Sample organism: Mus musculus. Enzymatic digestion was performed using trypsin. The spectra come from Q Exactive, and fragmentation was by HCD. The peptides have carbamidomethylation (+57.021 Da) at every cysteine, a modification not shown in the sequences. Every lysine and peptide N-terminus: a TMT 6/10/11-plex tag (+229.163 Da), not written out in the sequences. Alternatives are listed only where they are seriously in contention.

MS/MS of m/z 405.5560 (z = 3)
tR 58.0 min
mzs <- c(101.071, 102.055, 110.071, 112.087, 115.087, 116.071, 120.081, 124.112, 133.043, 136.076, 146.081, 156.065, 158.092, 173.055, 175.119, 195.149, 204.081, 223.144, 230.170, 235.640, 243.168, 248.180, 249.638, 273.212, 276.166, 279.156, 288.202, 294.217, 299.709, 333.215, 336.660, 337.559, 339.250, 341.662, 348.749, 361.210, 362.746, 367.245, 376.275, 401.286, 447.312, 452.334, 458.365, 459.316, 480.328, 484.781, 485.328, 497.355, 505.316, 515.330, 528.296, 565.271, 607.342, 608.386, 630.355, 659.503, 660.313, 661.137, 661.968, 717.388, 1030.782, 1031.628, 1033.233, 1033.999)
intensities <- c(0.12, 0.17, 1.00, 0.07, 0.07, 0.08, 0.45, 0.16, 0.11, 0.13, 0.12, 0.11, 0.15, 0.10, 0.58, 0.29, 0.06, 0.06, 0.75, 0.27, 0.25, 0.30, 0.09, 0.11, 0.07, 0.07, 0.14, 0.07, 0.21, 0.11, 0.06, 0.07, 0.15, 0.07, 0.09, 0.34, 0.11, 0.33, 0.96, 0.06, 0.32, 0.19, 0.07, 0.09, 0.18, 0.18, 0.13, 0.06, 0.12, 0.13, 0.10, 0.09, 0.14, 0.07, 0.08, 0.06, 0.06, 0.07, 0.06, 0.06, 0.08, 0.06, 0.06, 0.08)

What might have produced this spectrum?
MHSDNLLR
Confidence in the match: near certain, 99%
Lower-ranked matches: none

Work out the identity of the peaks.
| m/z | ion |
|---|---|
| 175.12 | y1 |
| 288.20 | y2 |
| 401.29 | y3 |
| 515.33 | y4 |
| 630.36 | y5 |
| 717.39 | y6 |
| 361.21 | b1 |
| 249.64 | b2^2+ |
| 158.09 | y1-NH3 |
| 341.66 | b4-H2O^2+ |
| 333.22 | a1 |
| 110.07 | immonium H |
| 112.09 | immonium R-NH3 |
| 230.17 | tag ion |

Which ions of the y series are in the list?
y1, y2, y3, y4, y5 and y6.

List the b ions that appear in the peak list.
b1 and b2.

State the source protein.
Homeobox protein PKNOX2 (Pknox2, Q8BG99), residues 170 to 177.